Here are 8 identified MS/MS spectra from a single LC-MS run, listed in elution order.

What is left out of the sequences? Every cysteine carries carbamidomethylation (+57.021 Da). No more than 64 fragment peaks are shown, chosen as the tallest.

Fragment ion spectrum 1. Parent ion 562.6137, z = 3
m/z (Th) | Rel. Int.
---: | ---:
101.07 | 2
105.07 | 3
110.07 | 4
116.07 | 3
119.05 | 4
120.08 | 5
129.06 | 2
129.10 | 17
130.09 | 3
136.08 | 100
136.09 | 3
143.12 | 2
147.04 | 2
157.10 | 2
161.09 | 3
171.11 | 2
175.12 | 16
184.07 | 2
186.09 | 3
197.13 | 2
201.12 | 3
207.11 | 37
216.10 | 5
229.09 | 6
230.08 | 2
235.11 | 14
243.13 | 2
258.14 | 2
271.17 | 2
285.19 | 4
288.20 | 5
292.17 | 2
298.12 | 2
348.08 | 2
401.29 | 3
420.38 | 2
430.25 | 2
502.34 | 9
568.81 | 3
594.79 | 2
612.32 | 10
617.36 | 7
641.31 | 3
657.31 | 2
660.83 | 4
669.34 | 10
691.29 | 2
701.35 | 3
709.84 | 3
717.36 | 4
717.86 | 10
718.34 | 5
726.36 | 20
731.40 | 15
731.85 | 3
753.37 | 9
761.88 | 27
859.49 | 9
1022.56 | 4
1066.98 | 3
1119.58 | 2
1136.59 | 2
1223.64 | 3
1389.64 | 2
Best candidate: YANNSNYKNDTIIR [99%]
Bonds covered: 13 of 13
Organism: Marchantia polymorpha
Explained peaks: 136.08: imm Y, 175.12: y1, 186.09: internal-AN, 207.11: a2, 229.09: internal-NN, 230.08: internal-ND, 235.11: b2, 271.17: y2-NH3, 288.20: y2, 292.17: internal-YK, 401.29: y3, 430.25: y7^2+, 502.34: y4, 568.81: y9^2+, 612.32: y10^2+, 617.36: y5, 660.83: y11-NH3^2+, 669.34: y11^2+, 717.36: y12-H2O^2+, 717.86: y12-NH3^2+, 726.36: y12^2+, 731.40: y6, 753.37: y13-NH3^2+, 761.88: y13^2+, 859.49: y7, 1022.56: y8, 1119.58: y9-NH3, 1136.59: y9, 1223.64: y10

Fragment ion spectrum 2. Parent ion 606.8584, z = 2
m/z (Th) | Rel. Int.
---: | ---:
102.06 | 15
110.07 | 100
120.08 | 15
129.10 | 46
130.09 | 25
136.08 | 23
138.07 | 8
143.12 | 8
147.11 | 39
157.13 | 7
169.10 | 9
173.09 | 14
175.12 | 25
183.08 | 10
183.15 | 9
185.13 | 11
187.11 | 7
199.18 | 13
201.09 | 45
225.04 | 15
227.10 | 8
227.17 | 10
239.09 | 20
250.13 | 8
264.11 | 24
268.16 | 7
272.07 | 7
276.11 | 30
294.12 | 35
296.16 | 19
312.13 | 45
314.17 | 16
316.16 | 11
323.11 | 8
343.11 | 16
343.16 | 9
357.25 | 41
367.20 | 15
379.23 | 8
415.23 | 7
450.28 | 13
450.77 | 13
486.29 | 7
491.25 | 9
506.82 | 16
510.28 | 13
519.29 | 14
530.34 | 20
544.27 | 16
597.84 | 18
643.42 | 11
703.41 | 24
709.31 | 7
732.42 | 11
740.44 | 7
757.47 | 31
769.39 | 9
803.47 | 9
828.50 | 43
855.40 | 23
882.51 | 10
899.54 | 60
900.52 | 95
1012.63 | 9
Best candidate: EAIAANIINRK [99%]
Bonds covered: 7 of 10
Explained peaks: 102.06: a1, 129.10: y1-H2O, 130.09: y1-NH3, 147.11: y1, 173.09: a2, 183.08: b2-H2O, 201.09: b2, 296.16: b3-H2O, 314.17: b3, 367.20: b4-H2O, 379.23: y6^2+, 450.28: y8^2+, 506.82: y9^2+, 530.34: y4, 643.42: y5, 740.44: y6-NH3, 757.47: y6, 828.50: y7, 882.51: y8-NH3, 899.54: y8, 1012.63: y9

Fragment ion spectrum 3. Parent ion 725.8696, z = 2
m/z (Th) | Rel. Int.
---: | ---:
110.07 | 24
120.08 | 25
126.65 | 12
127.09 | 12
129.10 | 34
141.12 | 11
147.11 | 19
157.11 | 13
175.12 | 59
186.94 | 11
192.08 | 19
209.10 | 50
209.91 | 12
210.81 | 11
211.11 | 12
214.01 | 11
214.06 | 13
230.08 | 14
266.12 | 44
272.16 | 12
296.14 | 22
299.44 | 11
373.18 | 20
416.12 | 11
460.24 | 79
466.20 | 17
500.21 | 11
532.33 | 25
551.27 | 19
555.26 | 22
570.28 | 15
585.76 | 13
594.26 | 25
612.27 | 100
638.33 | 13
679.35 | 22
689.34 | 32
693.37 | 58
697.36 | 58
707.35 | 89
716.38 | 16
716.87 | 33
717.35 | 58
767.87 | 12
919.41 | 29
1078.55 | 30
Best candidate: RTDGVSTSDIIMR [90%]
Bonds covered: 4 of 12
Explained peaks: 157.11: y1-H2O, 175.12: y1, 373.18: b3, 532.33: y4, 716.38: y6-H2O, 716.87: p-H2O^2+, 717.35: b7, 919.41: b9, 1078.55: y10

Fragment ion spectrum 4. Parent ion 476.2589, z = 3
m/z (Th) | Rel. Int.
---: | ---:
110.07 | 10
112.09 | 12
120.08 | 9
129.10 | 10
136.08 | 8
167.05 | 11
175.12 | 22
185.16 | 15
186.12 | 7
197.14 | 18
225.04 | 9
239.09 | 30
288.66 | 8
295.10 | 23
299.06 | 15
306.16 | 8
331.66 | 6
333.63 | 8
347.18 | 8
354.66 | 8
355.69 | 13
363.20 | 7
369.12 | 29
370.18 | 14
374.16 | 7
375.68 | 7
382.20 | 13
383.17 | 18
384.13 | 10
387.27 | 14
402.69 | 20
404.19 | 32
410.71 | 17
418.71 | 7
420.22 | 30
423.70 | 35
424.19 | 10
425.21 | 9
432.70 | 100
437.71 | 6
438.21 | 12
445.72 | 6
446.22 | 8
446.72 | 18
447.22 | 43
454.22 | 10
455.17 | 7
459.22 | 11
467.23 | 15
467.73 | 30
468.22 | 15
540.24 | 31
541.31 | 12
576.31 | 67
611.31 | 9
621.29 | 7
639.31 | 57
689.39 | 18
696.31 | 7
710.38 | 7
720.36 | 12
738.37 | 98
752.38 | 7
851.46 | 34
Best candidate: SSIHDVVLVGGSTR [99%]
Bonds covered: 8 of 13
Explained peaks: 110.07: imm H, 112.09: imm R-NH3, 175.12: y1, 288.66: y6^2+, 363.20: y3, 420.22: y4, 425.21: b4, 540.24: b5, 576.31: y6, 611.31: a6, 621.29: b6-H2O, 639.31: b6, 689.39: y7, 710.38: a7, 720.36: b7-H2O, 738.37: b7, 851.46: b8

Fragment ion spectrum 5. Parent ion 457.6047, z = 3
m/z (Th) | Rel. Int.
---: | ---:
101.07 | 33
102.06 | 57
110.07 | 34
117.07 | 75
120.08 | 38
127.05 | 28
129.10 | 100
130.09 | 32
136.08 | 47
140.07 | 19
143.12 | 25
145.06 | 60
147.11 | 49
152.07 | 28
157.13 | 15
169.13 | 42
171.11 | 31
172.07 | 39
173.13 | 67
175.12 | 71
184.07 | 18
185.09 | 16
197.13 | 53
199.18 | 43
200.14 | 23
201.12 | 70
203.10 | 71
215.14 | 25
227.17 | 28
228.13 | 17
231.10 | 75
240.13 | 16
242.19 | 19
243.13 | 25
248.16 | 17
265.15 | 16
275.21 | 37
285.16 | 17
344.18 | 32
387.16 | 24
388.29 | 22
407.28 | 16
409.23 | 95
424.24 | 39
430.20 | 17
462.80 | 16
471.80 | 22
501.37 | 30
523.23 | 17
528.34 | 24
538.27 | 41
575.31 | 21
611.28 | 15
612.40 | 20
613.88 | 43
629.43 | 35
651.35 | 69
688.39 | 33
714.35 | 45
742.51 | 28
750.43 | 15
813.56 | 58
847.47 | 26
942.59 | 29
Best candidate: GSGNLEAIQIIKK [99%]
Bonds covered: 10 of 12
Explained peaks: 101.07: imm Q, 102.06: imm E, 117.07: a2, 127.05: b2-H2O, 129.10: y1-H2O, 130.09: y1-NH3, 145.06: b2, 147.11: y1, 184.07: b3-H2O, 275.21: y2, 285.16: internal-GNL, 388.29: y3, 407.28: y7^2+, 462.80: y8-H2O^2+, 471.80: y8^2+, 501.37: y4, 528.34: y9^2+, 611.28: b7-H2O, 612.40: y5-NH3, 613.88: y11^2+, 629.43: y5, 742.51: y6, 813.56: y7, 942.59: y8

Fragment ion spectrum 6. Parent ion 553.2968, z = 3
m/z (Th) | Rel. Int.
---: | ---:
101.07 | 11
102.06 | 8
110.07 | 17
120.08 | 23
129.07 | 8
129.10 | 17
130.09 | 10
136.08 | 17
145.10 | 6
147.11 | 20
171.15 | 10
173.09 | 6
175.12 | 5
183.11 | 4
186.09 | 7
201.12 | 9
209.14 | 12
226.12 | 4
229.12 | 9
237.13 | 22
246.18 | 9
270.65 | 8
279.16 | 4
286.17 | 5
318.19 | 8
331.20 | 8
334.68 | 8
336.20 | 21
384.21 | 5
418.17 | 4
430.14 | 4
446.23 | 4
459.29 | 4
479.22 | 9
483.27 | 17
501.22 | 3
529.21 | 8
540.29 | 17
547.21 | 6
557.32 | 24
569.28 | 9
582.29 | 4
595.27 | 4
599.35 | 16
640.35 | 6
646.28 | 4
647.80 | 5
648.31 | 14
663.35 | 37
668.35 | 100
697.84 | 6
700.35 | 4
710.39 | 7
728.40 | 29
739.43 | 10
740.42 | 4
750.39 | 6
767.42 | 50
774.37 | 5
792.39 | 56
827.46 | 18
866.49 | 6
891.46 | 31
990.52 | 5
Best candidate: HVVFGQVVEGM[Oxidation]NVVK [99%]
Bonds covered: 11 of 14
Organism: Marchantia polymorpha
Explained peaks: 101.07: imm Q, 102.06: imm E, 110.07: imm H, 120.08: imm F, 129.10: y1-H2O, 130.09: y1-NH3, 147.11: y1, 186.09: internal-GQ, 201.12: internal-VE-CO, 209.14: a2, 229.12: internal-VE, 237.13: b2, 246.18: y2, 270.65: b5^2+, 318.19: b3-H2O, 334.68: b6^2+, 336.20: b3, 384.21: b7^2+, 418.17: internal-GM[Oxidation]NV, 446.23: y8^2+, 459.29: y4, 483.27: b4, 540.29: b5, 599.35: y6-CH4SO, 640.35: a6, 663.35: y6, 668.35: b6, 728.40: y7-CH4SO, 739.43: a7, 750.39: b7-NH3, 767.42: b7, 774.37: y7-H2O, 792.39: y7, 827.46: y8-CH4SO, 866.49: b8, 891.46: y8, 990.52: y9

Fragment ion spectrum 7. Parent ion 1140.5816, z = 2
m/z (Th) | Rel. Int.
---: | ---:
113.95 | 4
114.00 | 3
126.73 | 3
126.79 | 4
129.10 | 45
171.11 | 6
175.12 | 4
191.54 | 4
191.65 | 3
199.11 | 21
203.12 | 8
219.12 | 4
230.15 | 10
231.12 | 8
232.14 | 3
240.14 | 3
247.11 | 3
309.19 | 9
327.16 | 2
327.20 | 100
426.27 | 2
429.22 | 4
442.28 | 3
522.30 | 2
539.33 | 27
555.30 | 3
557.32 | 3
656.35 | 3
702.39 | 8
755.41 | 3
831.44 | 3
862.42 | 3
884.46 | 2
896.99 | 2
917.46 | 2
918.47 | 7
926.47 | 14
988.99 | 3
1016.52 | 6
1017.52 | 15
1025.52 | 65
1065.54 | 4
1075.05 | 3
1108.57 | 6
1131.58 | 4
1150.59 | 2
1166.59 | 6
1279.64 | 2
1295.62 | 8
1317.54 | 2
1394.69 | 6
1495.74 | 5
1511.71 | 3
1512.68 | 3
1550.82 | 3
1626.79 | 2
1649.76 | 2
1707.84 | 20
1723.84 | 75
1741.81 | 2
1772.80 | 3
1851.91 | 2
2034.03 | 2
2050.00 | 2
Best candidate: MVPTKPMTVETFSEYPPLGR [90%]
Bonds covered: 17 of 19
Explained peaks: 171.11: internal-LG, 175.12: y1, 199.11: internal-PT, 203.12: a2, 230.15: internal-TK, 231.12: b2, 232.14: y2, 309.19: internal-PTK-H2O, 327.20: internal-PTK, 426.27: internal-VPTK, 429.22: b4, 442.28: y4, 522.30: y5-NH3, 539.33: y5, 555.30: internal-PTKPM, 557.32: b5, 656.35: internal-PTKPMT, 702.39: y6, 831.44: y7, 862.42: y15^2+, 917.46: y16-H2O^2+, 918.47: y8, 926.47: y16^2+, 1016.52: y18-H2O^2+, 1025.52: y18^2+, 1065.54: y9, 1075.05: y19^2+, 1131.58: p-H2O^2+, 1166.59: y10, 1295.62: y11, 1394.69: y12, 1495.74: y13, 1626.79: y14, 1723.84: y15, 1741.81: b15, 1851.91: y16

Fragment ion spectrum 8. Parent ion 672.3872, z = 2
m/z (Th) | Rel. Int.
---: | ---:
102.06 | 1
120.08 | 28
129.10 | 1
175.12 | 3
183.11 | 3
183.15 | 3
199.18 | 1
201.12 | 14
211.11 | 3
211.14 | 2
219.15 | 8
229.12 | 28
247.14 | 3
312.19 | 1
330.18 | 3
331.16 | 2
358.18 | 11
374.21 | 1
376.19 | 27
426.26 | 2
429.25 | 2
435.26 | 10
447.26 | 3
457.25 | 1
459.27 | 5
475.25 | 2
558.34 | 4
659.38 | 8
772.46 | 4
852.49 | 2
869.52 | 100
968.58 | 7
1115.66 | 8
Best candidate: EVFVPLTVGGGIR [99%]
Bonds covered: 8 of 12
Organism: Marchantia polymorpha
Explained peaks: 102.06: a1, 120.08: imm F, 175.12: y1, 183.15: internal-PL-CO, 201.12: a2, 211.11: b2-H2O, 211.14: internal-PL, 219.15: internal-VF-CO, 229.12: b2, 247.14: internal-VF, 312.19: internal-PLT, 358.18: b3-H2O, 376.19: b3, 426.26: y9-H2O^2+, 435.26: y9^2+, 447.26: a4, 457.25: b4-H2O, 459.27: y5, 475.25: b4, 558.34: y6, 659.38: y7, 772.46: y8, 852.49: y9-NH3, 869.52: y9, 968.58: y10, 1115.66: y11

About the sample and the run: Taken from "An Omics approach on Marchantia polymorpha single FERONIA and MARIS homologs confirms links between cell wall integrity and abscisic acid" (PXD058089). Taxonomy: Marchantia polymorpha. Protein digestion was performed with trypsin. How were the spectra acquired? On Q Exactive Plus, using HCD.